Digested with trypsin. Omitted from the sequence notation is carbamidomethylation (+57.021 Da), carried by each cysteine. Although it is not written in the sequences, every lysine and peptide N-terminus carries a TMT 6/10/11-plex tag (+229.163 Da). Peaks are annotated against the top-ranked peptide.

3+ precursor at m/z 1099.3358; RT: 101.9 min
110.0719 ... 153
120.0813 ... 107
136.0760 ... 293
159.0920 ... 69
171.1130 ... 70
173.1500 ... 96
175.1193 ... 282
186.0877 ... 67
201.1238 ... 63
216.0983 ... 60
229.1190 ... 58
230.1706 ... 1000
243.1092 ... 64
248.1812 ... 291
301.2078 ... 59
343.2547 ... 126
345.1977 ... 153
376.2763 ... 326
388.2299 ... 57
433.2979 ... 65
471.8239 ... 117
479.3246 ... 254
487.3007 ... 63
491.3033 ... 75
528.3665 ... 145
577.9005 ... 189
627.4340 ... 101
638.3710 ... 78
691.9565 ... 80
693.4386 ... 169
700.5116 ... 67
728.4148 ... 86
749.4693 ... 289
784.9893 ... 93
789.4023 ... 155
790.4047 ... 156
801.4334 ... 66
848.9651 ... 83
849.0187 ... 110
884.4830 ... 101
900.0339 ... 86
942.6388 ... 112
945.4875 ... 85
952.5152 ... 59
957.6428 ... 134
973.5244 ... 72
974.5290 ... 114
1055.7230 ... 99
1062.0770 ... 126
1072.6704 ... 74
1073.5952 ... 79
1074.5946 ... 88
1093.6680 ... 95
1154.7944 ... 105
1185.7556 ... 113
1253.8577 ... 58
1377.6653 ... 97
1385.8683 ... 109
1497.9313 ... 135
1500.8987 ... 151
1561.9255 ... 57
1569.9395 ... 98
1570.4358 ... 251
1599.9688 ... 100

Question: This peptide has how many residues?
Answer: 24 residues.

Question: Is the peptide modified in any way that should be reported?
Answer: No.

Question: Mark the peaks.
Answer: {"175.12": "y1", "388.23": "y4", "487.30": "y5", "957.64": "y7", "479.32": "y7(2+)", "1072.67": "y8", "1185.76": "y9", "1385.87": "y11", "693.44": "y11(2+)", "1500.90": "y12", "1599.97": "y13", "900.03": "y15(2+)", "343.25": "b1", "700.51": "b2", "942.64": "b4", "471.82": "b4(2+)", "1055.72": "b5", "528.37": "b5(2+)", "1154.79": "b6", "577.90": "b6(2+)", "1253.86": "b7", "627.43": "b7(2+)", "691.96": "b8(2+)", "1497.93": "b9", "749.47": "b9(2+)", "784.99": "b10(2+)", "849.02": "b11(2+)", "1093.67": "prec-NH3(3+)", "171.11": "internal VA", "201.12": "internal TV", "229.12": "internal VE", "230.17": "whole tag"}

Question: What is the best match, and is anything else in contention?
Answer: LKLEIVVEDAQVDTVIDKIVAAAR, confident

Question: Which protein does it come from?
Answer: Nitrogen regulatory protein P-II (glnB, P0A3F4), residues 59 to 82.